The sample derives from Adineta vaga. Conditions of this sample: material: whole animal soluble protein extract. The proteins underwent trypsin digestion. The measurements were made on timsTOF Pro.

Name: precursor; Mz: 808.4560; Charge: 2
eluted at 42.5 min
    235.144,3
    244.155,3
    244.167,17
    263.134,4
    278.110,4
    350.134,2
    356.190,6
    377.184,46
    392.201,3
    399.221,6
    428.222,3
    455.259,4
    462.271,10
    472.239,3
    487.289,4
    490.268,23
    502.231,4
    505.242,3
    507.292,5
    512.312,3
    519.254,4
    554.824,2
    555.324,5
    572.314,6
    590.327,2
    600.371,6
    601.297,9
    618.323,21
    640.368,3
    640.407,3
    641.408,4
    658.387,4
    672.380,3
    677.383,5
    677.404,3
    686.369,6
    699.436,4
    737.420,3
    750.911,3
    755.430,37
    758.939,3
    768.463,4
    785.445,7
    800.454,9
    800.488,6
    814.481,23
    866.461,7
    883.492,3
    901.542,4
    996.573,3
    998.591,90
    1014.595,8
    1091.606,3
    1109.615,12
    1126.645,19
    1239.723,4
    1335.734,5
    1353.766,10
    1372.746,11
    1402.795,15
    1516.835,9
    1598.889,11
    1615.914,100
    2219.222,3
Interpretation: VYNLQPTTVLKDPK (near certain, 99%)
Formula: C74H122N18O22
Explained intensity: 67%
Bonds covered: 11 of 13
Observed mass: 1614.897 Da
Residues whose order the peaks leave open: K11-D12, P13-K14
Interpreted peaks: 244.167 -> y2; 487.289 -> y4; 600.371 -> y5; 699.436 -> y6; 800.488 -> y7; 901.542 -> y8; 998.591 -> y9; 1126.645 -> y10; 1239.723 -> y11; 1353.766 -> y12; 677.383 -> y12++; 1516.835 -> y13; 377.184 -> b3; 490.268 -> b4; 618.323 -> b5; 1372.746 -> b12; 1109.615 -> y10-NH3; 554.824 -> y10-H2O++; 555.324 -> y10-NH3++; 601.297 -> b5-NH3; 235.144 -> a2; 462.271 -> a4; 590.327 -> a5; 1615.914 -> parent; 356.190 -> internal NLQ; 399.221 -> internal PTTV; 519.254 -> internal YNLQ; 640.407 -> internal PTTVLK